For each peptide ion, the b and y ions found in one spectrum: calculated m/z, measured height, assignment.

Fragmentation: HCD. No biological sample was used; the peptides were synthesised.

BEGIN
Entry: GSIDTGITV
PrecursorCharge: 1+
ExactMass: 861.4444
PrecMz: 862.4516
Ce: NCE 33
mz	height	annotation
118.086	3	y1
145.061	19	b2
219.134	98	y2
258.145	22	b3
332.218	5	y3
373.172	64	b4
389.239	2	y4
474.219	59	b5
490.287	7	y5
531.241	100	b6
644.325	36	b7
745.373	9	b8
END

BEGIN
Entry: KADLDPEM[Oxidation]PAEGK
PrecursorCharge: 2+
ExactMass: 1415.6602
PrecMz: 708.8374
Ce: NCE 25
mz	height	annotation
147.113	5	y1
200.139	5	b2
204.134	24	y2
315.166	19	b3
333.177	10	y3
428.250	14	b4
501.267	33	y5
543.277	81	b5
648.302	10	y6
769.373	5	b7
874.398	100	y8
916.408	19	b8
989.424	24	y9
1084.498	5	b10
1102.509	14	y10
1213.541	19	b11
1217.535	14	y11
1288.573	14	y12
END

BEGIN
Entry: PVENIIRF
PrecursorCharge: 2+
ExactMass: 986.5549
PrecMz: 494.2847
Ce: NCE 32
mz	height	annotation
166.086	4	y1
197.128	24	b2
322.187	6	y2
326.171	6	b3
411.745	3	b7^2
435.271	9	y3
440.214	4	b4
548.355	7	y4
553.298	2	b5
662.398	28	y5
791.441	100	y6
890.509	47	y7
END

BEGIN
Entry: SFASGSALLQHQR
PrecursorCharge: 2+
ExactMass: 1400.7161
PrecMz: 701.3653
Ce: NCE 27
mz	height	annotation
175.119	23	y1
235.108	64	b2
303.178	47	y2
306.145	26	b3
440.236	67	y3
505.281	24	y9^2
548.797	86	y10^2
568.295	63	y4
584.315	100	y11^2
681.379	48	y5
794.463	73	y6
865.500	42	y7
952.532	32	y8
1009.554	85	y9
1096.586	69	y10
1167.623	52	y11
END

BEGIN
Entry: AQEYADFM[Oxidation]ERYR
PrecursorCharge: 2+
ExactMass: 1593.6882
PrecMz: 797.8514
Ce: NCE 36
mz	height	annotation
175.119	39	y1
200.103	100	b2
329.146	61	b3
338.182	20	y2
459.219	27	y6^2
492.209	10	b4
494.283	20	y3
623.326	7	y4
633.782	5	y9^2
678.273	12	b6
917.430	5	y6
END

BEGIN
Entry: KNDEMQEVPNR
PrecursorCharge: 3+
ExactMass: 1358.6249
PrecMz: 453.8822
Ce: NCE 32
mz	height	annotation
175.119	18	y1
193.611	11	y3^2
243.145	4	b2
289.162	5	y2
358.172	4	b3
386.215	100	y3
485.283	18	y4
487.215	15	b4
614.326	22	y5
618.255	16	b5
742.384	4	y6
746.314	8	b6
875.356	15	b7
END

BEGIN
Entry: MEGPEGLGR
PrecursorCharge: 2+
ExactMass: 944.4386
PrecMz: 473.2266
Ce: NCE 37
mz	height	annotation
175.119	41	y1
232.140	11	y2
261.090	17	b2
314.674	17	y6^2
318.112	5	b3
343.185	2	y7^2
345.224	5	y3
402.246	63	y4
531.289	27	y5
628.341	24	y6
685.363	100	y7
814.405	31	y8
END

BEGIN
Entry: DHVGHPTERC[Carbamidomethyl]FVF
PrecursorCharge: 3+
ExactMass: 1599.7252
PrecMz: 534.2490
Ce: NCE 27
mz	height	annotation
166.086	79	y1
253.093	40	b2
265.155	6	y2
273.625	10	b5^2
322.151	2	b6^2
352.162	12	b3
372.675	4	b7^2
409.183	5	b4
437.196	8	b8^2
515.247	2	b9^2
528.253	100	y8^2
546.242	28	b5
595.262	6	b10^2
596.782	4	y9^2
625.293	9	y10^2
668.796	38	b11^2
674.827	29	y11^2
718.330	36	b12^2
728.355	2	y5
857.397	5	y6
958.445	5	y7
1055.498	12	y8
END

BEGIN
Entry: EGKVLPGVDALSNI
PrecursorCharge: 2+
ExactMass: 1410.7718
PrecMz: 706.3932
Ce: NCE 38
mz	height	annotation
132.102	13	y1
187.071	15	b2
246.145	45	y2
315.166	42	b3
333.177	18	y3
390.734	4	b8^2
414.235	68	b4
446.261	2	y4
448.248	25	b9^2
483.766	8	b10^2
517.298	2	y5
527.319	100	b5
540.308	2	b11^2
624.372	4	b6
681.393	14	b7
780.461	19	b8
885.468	16	y9
895.488	28	b9
966.525	38	b10
998.552	2	y10
1079.609	4	b11
1166.642	3	b12
1280.684	2	b13
END

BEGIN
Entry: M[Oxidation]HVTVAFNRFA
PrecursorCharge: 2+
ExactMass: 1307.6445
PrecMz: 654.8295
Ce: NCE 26
mz	height	annotation
285.102	25	b2
384.170	23	b3
485.218	6	b4
507.267	3	y4
536.771	5	b9^2
581.312	9	y10^2
584.286	4	b5
610.306	4	b10^2
654.336	37	y5
655.323	100	b6
725.373	19	y6
824.441	11	y7
925.489	49	y8
1024.557	33	y9
1161.616	3	y10
END

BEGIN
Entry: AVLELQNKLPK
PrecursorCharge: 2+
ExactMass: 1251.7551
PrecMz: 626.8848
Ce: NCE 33
mz	height	annotation
147.113	26	y1
171.113	70	b2
244.166	100	y2
284.197	29	b3
357.250	15	y3
413.239	20	b4
420.769	14	y7^2
485.290	14	y8^2
526.324	8	b5
541.832	44	y9^2
591.366	6	y10^2
599.388	15	y5
654.382	5	b6
727.446	35	y6
840.530	57	y7
896.520	7	b8
969.573	42	y8
1009.604	26	b9
1082.657	40	y9
END

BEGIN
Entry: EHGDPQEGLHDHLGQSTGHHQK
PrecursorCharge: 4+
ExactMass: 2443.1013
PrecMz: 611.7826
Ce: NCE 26
mz	height	annotation
267.109	26	b2
412.230	4	y3
439.157	9	b4
494.571	17	y13^3
550.913	4	b15^3
551.273	26	y15^3
615.310	9	y11^2
669.324	100	y18^3
672.824	9	y12^2
676.784	13	b12^2
707.667	9	y19^3
723.986	13	b20^3
726.674	74	y20^3
741.353	17	y13^2
794.390	9	y7
826.406	22	y15^2
890.927	9	y16^2
END

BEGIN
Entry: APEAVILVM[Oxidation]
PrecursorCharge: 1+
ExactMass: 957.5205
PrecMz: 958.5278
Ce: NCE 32
mz	height	annotation
166.053	20	y1
169.097	6	b2
265.122	27	y2
298.140	57	b3
369.177	47	b4
378.206	10	y3
468.245	100	b5
491.290	10	y4
581.329	80	b6
694.413	32	b7
793.482	5	b8
END

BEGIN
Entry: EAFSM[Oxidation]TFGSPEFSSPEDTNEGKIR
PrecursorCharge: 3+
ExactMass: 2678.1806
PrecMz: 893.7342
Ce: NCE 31
mz	height	annotation
175.119	17	y1
201.087	25	b2
288.203	5	y2
348.155	8	b3
409.230	4	y7^2
416.298	2	y3
466.743	2	y8^2
473.319	21	y4
531.265	2	y9^2
579.791	50	y10^2
582.223	3	b5
602.362	5	y5
623.307	11	y11^2
666.823	8	y12^2
683.271	2	b6
716.405	9	y6
740.357	10	y13^2
804.879	3	y14^2
817.453	35	y7
853.405	39	y15^2
896.921	8	y16^2
925.432	11	y17^2
932.480	22	y8
974.392	4	b9
998.966	10	y18^2
1049.490	7	y19^2
1061.522	12	y9
1158.575	100	y10
1166.524	3	y21^2
1200.488	2	b11
1245.607	30	y11
1332.639	35	y12
1479.707	13	y13
1608.750	2	y14
1705.803	9	y15
END